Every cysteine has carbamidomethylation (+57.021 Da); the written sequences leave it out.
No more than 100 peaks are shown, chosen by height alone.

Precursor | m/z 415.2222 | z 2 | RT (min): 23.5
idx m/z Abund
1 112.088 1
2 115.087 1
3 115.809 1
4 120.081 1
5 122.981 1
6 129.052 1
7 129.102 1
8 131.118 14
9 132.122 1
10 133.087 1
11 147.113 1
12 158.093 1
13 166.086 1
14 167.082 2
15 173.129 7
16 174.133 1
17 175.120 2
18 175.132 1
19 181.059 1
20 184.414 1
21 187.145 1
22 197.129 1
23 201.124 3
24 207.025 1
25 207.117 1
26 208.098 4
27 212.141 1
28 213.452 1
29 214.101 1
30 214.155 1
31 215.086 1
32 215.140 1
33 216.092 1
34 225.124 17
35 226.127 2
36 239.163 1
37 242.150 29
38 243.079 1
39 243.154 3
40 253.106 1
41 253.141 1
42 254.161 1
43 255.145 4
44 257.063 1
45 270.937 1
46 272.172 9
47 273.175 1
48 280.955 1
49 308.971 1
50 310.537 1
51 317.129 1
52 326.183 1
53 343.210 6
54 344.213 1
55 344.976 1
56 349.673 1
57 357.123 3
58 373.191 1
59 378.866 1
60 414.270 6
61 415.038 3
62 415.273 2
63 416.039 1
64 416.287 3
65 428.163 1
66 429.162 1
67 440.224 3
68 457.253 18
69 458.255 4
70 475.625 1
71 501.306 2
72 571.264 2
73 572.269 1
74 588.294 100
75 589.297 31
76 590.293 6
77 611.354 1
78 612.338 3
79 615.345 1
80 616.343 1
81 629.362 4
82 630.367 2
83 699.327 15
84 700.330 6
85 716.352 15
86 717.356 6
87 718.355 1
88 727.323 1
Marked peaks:
  175.120 y_1
  272.172 y_2
  343.210 y_3
  457.253 y_4
  588.294 y_5
  716.352 y_6
  242.150 b_2
  373.191 b_3
  158.093 y_1-NH3
  254.161 y_2-H2O
  255.145 y_2-NH3
  326.183 y_3-NH3
  440.224 y_4-NH3
  571.264 y_5-NH3
  699.327 y_6-NH3
  225.124 b_2-NH3
  214.155 a_2
  317.129 int(MNA)
  112.088 imm R-NH3
  226.127 b_2-NH3 iso1
  243.154 b_2 iso1
  273.175 y_2 iso1
  344.213 y_3 iso1
  458.255 y_4 iso1
  572.269 y_5-NH3 iso1
  589.297 y_5 iso1
  700.330 y_6-NH3 iso1
  717.356 y_6 iso1
  718.355 y_6 iso2
Match: IQMNAPR, 99%
Molecular formula: C34H60N12O10S | Intensity explained: 77% | Cleavages seen: 6 of 6 | From protein: Calcium-activated chloride channel regulator 2 (CLCA2, Q9UQC9) | Organism: Homo sapiens

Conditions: The sample originates from Homo sapiens. The method of fragmentation was HCD.